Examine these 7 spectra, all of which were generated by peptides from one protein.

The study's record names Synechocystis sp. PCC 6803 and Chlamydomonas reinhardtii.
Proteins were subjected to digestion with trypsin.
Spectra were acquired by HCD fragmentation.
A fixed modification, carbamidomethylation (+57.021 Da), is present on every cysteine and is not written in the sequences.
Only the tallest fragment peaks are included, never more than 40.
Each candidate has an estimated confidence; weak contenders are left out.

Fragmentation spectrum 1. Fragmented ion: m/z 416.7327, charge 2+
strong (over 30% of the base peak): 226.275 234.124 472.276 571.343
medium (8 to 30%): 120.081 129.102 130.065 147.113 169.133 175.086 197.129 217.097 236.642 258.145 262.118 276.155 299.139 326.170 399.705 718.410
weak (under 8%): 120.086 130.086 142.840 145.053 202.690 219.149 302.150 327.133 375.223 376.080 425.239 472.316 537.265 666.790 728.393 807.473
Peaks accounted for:
| m/z | ion |
|---|---|
| 147.113 | y1 |
| 276.155 | y2 |
| 375.223 | y3 |
| 472.276 | y4 |
| 236.642 | y4^2+ |
| 571.343 | y5 |
| 718.410 | y6 |
| 262.118 | b2 |
| 129.102 | y1-H2O |
| 130.086 | y1-NH3 |
| 258.145 | y2-H2O |
| 234.124 | a2 |
| 169.133 | internal-VP-CO |
| 197.129 | internal-VP |
| 326.170 | internal-PVE |
| 425.239 | internal-VPVE |
| 120.081 | F immonium |
Match: NFVPVEK (prob. 99%)

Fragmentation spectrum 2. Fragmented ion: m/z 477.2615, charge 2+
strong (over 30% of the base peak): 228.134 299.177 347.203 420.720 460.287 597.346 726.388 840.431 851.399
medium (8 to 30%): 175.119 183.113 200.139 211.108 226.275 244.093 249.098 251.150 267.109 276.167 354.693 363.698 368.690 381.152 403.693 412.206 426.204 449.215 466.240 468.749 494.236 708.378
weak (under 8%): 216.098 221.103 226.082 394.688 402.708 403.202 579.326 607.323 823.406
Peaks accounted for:
| m/z | ion |
|---|---|
| 175.119 | y1 |
| 276.167 | y2 |
| 347.203 | y3 |
| 460.287 | y4 |
| 597.346 | y5 |
| 299.177 | y5^2+ |
| 726.388 | y6 |
| 363.698 | y6^2+ |
| 840.431 | y7 |
| 420.720 | y7^2+ |
| 228.134 | b2 |
| 494.236 | b4 |
| 607.323 | b5 |
| 708.378 | y6-H2O |
| 354.693 | y6-H2O^2+ |
| 823.406 | y7-NH3 |
| 412.206 | y7-NH3^2+ |
| 211.108 | b2-NH3 |
| 200.139 | a2 |
| 466.240 | a4 |
| 579.326 | a5 |
| 468.749 | prec-NH3^2+ |
| 216.098 | internal-NE-CO |
| 226.082 | internal-NE-H2O |
| 244.093 | internal-NE |
| 249.098 | internal-EH-H2O |
| 251.150 | internal-HL |
| 267.109 | internal-EH |
| 381.152 | internal-NEH |
Match: LNEHLATR (prob. 99%)

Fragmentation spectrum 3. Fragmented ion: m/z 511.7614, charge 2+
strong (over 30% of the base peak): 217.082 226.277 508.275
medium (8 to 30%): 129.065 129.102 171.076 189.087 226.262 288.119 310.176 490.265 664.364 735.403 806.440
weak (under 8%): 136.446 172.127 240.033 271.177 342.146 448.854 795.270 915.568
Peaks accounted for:
| m/z | ion |
|---|---|
| 310.176 | y2 |
| 508.275 | y4 |
| 664.364 | y6 |
| 735.403 | y7 |
| 806.440 | y8 |
| 217.082 | b2 |
| 288.119 | b3 |
| 129.102 | y1-H2O |
| 490.265 | y4-H2O |
| 189.087 | a2 |
| 129.065 | internal-AG |
Match: TDAAGVPTYK (prob. 99%)

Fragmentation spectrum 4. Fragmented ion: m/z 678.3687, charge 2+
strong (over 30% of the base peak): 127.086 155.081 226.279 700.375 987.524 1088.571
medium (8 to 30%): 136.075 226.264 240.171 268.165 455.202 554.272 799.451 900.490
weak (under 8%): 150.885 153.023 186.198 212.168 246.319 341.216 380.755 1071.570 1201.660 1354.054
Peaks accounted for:
| m/z | ion |
|---|---|
| 700.375 | y6 |
| 799.451 | y7 |
| 900.490 | y8 |
| 987.524 | y9 |
| 1088.571 | y10 |
| 1201.660 | y11 |
| 155.081 | b2 |
| 268.165 | b3 |
| 127.086 | a2 |
| 240.171 | a3 |
| 455.202 | internal-PNGW |
| 554.272 | internal-PNGWV |
Match: GPLTSTVPNGWVK (prob. 99%)

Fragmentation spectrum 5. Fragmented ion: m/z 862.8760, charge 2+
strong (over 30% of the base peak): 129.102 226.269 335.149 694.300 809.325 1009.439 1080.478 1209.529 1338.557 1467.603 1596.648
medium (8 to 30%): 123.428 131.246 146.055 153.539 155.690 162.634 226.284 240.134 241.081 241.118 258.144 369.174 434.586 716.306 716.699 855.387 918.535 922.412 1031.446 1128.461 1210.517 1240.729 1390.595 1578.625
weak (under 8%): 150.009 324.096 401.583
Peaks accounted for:
| m/z | ion |
|---|---|
| 335.149 | y2 |
| 694.300 | y5 |
| 809.325 | y6 |
| 922.412 | y7 |
| 1009.439 | y8 |
| 1080.478 | y9 |
| 1209.529 | y10 |
| 1338.557 | y11 |
| 1467.603 | y12 |
| 1596.648 | y13 |
| 258.144 | b2 |
| 716.306 | b6 |
| 1031.446 | b9 |
| 1390.595 | b12 |
| 1578.625 | y13-H2O |
| 240.134 | b2-H2O |
| 241.118 | b2-NH3 |
| 369.174 | b3-H2O |
Match: KEEEEASIDMLDCR (prob. 99%)

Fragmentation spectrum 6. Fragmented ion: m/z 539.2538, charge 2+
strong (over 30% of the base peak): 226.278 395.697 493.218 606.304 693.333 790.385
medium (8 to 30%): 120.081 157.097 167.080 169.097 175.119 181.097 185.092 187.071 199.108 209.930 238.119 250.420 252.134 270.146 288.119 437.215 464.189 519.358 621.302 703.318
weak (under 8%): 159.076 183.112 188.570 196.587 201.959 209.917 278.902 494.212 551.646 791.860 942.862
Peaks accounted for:
| m/z | ion |
|---|---|
| 175.119 | y1 |
| 493.218 | y4 |
| 606.304 | y5 |
| 693.333 | y6 |
| 790.385 | y7 |
| 395.697 | y7^2+ |
| 187.071 | b2 |
| 288.119 | b3 |
| 437.215 | y8-H2O^2+ |
| 159.076 | a2 |
| 157.097 | internal-PS-CO |
| 167.080 | internal-PS-H2O |
| 181.097 | internal-TP-H2O |
| 185.092 | internal-PS |
| 199.108 | internal-TP |
Match: ADTPSLSCAR (prob. 99%)

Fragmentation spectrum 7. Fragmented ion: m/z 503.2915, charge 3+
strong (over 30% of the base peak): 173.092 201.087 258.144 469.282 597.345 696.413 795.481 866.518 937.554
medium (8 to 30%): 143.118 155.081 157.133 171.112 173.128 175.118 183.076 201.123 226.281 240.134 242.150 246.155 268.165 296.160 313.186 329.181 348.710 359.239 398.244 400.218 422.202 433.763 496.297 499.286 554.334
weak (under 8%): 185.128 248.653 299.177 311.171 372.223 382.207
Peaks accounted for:
| m/z | ion |
|---|---|
| 175.118 | y1 |
| 246.155 | y2 |
| 359.239 | y3 |
| 496.297 | y4 |
| 248.653 | y4^2+ |
| 597.345 | y5 |
| 299.177 | y5^2+ |
| 696.413 | y6 |
| 348.710 | y6^2+ |
| 795.481 | y7 |
| 398.244 | y7^2+ |
| 866.518 | y8 |
| 433.763 | y8^2+ |
| 937.554 | y9 |
| 469.282 | y9^2+ |
| 554.334 | y11^2+ |
| 201.087 | b2 |
| 183.076 | b2-H2O |
| 296.160 | b3-H2O |
| 173.092 | a2 |
| 143.118 | internal-GL-CO |
| 157.133 | internal-AI-CO |
| 171.112 | internal-GL |
| 173.128 | internal-IS-CO |
| 185.128 | internal-AI |
| 201.123 | internal-IS |
| 240.134 | internal-ISG-H2O |
| 242.150 | internal-GLA |
| 258.144 | internal-ISG |
| 313.186 | internal-GLAA |
| 329.181 | internal-AISG |
Match: EAISGLAAVVTHLAR (prob. 99%)

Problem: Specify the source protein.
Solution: tRNA-binding domain-containing protein (CHLRE_03g145967v5, A0A2K3DVD7, Chlamydomonas reinhardtii).

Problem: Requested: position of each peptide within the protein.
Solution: ADTPSLSCAR (2-11), EAISGLAAVVTHLAR (38-52), LNEHLATR (93-100), KEEEEASIDMLDCR (276-289), NFVPVEK (326-332), TDAAGVPTYK (413-422), GPLTSTVPNGWVK (431-443).

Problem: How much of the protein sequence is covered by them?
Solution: Of 443 residues, they cover 77 (17%).